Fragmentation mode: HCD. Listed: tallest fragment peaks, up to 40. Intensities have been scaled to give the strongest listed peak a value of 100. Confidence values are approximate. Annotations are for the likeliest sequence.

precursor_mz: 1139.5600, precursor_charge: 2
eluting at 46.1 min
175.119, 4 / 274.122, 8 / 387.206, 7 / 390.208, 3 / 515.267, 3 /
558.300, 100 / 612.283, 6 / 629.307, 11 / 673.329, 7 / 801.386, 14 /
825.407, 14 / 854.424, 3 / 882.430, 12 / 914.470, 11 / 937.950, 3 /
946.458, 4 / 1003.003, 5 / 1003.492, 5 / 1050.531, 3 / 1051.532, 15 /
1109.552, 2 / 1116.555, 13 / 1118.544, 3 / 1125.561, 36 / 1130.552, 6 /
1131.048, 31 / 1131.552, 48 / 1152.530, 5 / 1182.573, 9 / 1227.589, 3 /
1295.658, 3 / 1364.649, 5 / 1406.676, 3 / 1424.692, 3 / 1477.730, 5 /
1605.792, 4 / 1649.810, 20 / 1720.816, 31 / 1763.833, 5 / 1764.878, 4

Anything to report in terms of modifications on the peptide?
Yes. Present: acetylation on the N-terminus and carbamidomethylation on C1.

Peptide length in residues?
19 residues in total.

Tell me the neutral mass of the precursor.
First m/z − 1.00728, then × 2: 2277.105 Da.

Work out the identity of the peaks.
y1 (175.119), y3 (390.208), y5 (558.300), y6 (673.329), y7 (801.386), y8 (914.470), y9 (1051.532), y10 (1182.573), y11 (1295.658), b10 (1227.589), b11 (1364.649), b12 (1477.730), b13 (1605.792), b14 (1720.816), a2 (274.122), a3 (387.206), p-H2O++ (1130.552), p-NH3++ (1131.048), p-NH3++ isotope (1131.552)

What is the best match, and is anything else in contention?
(+42.01)-C(+57.02)VLQNPQTIMHIQDPASQR (0.99)

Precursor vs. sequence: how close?
m/z calculated: 1139.5570. Resulting error: +2.6 ppm.